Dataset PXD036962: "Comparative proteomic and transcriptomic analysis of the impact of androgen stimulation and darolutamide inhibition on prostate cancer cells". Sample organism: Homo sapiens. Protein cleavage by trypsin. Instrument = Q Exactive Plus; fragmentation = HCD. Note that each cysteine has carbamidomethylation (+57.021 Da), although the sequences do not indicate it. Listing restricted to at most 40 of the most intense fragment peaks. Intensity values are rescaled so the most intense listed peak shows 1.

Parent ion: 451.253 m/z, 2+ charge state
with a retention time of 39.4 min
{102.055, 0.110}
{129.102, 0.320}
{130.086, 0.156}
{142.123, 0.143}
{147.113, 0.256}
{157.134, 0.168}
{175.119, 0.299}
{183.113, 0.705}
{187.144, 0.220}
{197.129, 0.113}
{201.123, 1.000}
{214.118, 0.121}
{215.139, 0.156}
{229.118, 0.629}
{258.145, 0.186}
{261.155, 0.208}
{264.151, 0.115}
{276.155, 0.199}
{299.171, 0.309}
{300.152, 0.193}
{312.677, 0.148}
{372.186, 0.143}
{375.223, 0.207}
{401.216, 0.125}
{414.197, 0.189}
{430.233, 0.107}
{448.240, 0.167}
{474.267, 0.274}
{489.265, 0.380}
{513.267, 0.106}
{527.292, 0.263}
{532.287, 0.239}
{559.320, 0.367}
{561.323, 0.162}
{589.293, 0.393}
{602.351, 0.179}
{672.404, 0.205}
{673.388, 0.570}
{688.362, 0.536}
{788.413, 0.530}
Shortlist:
  LDAINVEK, almost certain
Modifications: none
Molecular formula: C39H68N10O14
Bond coverage: 7 of 7
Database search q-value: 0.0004
Protein match: Geranylgeranyl transferase type-2 subunit beta (RABGGTB, P53611)
Observed mass: 900.491 Da
Order not fixed by the main ion series: none
Peak identities: y1 at 147.113, y2 at 276.155, y3 at 375.223, y4 at 489.265, y5 at 602.351, y6 at 673.388, y7 at 788.413, b2 at 229.118, b3 at 300.152, y1-H2O at 129.102, y1-NH3 at 130.086, y2-H2O at 258.145, a2 at 201.123, int(NV) at 214.118, int(AIN) at 299.171, int(DAIN) at 414.197, imm. E at 102.055